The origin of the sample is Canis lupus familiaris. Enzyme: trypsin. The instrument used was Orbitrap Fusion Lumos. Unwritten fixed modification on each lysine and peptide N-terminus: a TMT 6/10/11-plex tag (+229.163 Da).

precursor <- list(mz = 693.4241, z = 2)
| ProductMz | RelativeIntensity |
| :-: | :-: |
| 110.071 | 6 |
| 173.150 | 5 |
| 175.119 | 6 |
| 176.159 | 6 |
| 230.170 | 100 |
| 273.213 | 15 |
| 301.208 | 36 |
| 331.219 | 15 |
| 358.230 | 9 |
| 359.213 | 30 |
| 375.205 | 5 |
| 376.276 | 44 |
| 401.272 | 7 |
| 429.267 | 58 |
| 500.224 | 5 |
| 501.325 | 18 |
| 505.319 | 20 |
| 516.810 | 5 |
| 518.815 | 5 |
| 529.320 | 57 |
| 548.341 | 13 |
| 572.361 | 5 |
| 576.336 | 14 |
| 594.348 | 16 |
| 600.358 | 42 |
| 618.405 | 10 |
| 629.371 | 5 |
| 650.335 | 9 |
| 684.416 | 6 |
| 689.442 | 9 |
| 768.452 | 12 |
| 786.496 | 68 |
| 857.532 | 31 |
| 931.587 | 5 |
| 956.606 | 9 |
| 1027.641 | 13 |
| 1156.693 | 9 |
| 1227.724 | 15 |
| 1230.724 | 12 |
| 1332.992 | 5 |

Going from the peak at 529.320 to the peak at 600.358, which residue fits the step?
Peak-to-peak difference 71.038; matches alanine (A), residue mass 71.037.

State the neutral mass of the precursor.
Take the m/z, subtract 1.00728, multiply what remains by 2, and you get 1384.834 Da.

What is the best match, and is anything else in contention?
EAVAPAIEK [secure]

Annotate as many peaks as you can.
230.170 tag ion | 331.219 a1 | 359.213 b1 | 376.276 y1 | 429.267 y6++ | 501.325 a3 | 505.319 y2 | 529.320 b3 | 572.361 a4 | 600.358 b4 | 618.405 y3 | 684.416 precursor-H2O++ | 689.442 y4 | 768.452 b6 | 786.496 y5 | 857.532 y6 | 956.606 y7 | 1027.641 y8

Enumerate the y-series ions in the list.
y1, y2, y3, y4, y5, y6, y7 and y8.

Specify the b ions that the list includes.
b1, b3, b4 and b6.